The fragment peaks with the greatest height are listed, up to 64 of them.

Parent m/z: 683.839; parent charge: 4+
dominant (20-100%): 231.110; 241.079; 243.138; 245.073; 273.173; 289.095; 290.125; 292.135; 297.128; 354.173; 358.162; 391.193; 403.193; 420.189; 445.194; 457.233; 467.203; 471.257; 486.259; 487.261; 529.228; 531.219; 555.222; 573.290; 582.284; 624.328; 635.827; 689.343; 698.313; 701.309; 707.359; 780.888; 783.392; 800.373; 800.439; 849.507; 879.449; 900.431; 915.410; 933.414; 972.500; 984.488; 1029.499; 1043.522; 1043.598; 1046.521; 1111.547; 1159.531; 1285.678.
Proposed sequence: QFVQWDELLC[Carbamidomethyl]QLEAATQVKPAEE, probability 0.90
Modifications: carbamidomethylation on C10
Elemental formula: C121H186N30O40S
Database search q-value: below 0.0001
Protein match: Dynactin subunit 3 (DCTN3, O75935)
Residues: 164-186
Species: Homo sapiens
Measured neutral mass: 2731.327 Da
Order not shown by the fragments: Q1-W5, D6-E7, L8-C10, L12-A14, A15-V18, P20-E23
What each peak is:
* 358.162 = internal DEL
* 445.194 = y4
* 573.290 = y5
* 689.343 = b5
* 707.359 = y13²⁺
* 783.392 = y7-NH3
* 915.410 = b7-H2O
* 933.414 = b7
* 972.500 = y9
* 1285.678 = y12

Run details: Sample species: Homo sapiens. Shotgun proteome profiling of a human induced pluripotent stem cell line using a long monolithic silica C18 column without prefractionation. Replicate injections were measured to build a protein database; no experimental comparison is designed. Protein digestion was performed with trypsin. Recorded on TripleTOF 5600.